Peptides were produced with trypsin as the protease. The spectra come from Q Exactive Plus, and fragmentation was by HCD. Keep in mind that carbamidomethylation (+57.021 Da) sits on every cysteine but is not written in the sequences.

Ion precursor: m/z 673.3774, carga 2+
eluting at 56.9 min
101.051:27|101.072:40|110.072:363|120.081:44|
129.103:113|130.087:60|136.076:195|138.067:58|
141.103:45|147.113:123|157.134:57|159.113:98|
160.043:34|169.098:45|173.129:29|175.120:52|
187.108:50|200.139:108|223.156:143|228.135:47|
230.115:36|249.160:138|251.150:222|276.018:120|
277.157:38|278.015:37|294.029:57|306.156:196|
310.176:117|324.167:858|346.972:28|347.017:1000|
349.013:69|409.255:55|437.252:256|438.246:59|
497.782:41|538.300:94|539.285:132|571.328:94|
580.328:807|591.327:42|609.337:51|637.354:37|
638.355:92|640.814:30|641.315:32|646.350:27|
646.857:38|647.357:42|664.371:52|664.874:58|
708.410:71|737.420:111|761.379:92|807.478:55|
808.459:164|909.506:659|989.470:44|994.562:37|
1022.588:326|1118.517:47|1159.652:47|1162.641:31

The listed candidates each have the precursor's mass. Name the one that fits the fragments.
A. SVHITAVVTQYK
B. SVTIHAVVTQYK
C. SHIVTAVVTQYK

A; SVHITAVVTQYK. Number of matched b and y ions: 17 for A, 13 for B and 12 for C.

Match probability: 99%
What each peak is:
- y1, 147.113
- y2, 310.176
- y4, 539.285
- y5, 638.355
- y6, 737.420
- y7, 808.459
- y8, 909.506
- y9, 1022.588
- y10, 1159.652
- y10 2+, 580.328
- b2, 187.108
- b3, 324.167
- b4, 437.252
- b5, 538.300
- b6, 609.337
- b7, 708.410
- b8, 807.478
- y1-H2O, 129.103
- y1-NH3, 130.087
- y10-H2O 2+, 571.328
- b2-H2O, 169.098
- b3-H2O, 306.156
- b6-H2O, 591.327
- a2, 159.113
- a4, 409.255
- precursor-H2O 2+, 664.371
- HI-CO internal, 223.156
- TQ internal, 230.115
- HI internal, 251.150
- immonium Q, 101.072
- immonium H, 110.072
- immonium Y, 136.076
- precursor-H2O 2+ isotope, 664.874